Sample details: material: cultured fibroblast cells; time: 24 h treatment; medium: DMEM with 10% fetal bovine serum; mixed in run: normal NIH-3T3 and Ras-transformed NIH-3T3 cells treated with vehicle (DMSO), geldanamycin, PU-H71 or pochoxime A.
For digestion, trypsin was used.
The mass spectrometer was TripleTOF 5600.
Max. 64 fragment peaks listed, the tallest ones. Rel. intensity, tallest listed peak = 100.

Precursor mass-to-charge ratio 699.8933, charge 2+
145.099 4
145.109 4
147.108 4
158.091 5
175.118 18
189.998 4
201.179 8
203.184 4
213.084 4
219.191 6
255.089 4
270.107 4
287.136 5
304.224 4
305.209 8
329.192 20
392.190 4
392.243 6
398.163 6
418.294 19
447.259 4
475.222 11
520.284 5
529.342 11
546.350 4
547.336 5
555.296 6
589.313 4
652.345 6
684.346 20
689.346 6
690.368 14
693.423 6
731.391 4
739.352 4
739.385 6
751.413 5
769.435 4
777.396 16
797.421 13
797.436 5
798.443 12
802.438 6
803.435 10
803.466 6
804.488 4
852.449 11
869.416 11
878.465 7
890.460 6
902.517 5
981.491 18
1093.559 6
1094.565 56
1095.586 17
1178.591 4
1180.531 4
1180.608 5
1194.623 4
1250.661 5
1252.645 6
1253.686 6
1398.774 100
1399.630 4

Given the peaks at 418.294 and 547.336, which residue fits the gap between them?
The difference is 129.042, which corresponds to glutamate (E), residue mass 129.043.

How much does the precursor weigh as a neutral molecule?
Applying (m/z − 1.00728) × 2 yields 1397.772 Da.

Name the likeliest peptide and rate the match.
[iTRAQ8plex]-LETVGSVFSR [firm]

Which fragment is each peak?
158.091 (y1-17); 175.118 (y1); 305.209 (cleaved tag); 392.190 (y3-17); 418.294 (b1); 547.336 (b2); 652.345 (y6); 751.413 (y7); 804.488 (b5); 852.449 (y8); 981.491 (y9); 1398.774 (precursor)

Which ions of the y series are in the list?
y1, y6, y7, y8 and y9.